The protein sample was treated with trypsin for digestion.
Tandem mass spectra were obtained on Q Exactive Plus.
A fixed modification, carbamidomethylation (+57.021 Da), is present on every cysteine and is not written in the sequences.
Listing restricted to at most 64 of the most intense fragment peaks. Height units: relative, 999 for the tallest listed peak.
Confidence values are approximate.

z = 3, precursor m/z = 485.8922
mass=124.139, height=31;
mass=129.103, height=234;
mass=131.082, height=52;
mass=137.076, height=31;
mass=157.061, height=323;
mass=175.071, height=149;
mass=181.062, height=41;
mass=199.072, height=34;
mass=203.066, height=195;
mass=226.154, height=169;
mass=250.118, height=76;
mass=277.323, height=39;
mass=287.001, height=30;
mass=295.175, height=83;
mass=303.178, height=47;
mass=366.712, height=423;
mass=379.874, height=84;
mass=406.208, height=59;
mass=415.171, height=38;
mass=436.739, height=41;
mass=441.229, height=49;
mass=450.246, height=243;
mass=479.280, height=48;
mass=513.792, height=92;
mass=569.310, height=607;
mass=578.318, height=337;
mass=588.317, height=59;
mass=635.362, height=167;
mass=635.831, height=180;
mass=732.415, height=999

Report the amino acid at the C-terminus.
Arginine, symbol R.

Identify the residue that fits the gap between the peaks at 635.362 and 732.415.
The spacing comes out at 97.053. That corresponds to proline (P), residue mass 97.053.

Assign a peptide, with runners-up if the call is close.
SDES(ph)PKPGKFQR
Estimated probability: 0.99

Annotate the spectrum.
a2 175.071, b2 203.066, PK internal 226.154, y2 303.178, y6++ 366.712, y3 450.246, y8++ 479.280, y9-H3PO4++ 513.792, y10-H3PO4++ 578.318, y5 635.362, y11-H3PO4++ 635.831, y6 732.415

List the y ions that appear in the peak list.
y2, y3, y5, y6 and y8.

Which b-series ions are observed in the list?
b2.

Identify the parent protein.
Anillin (ANLN, Q9NQW6), residues 639 to 650.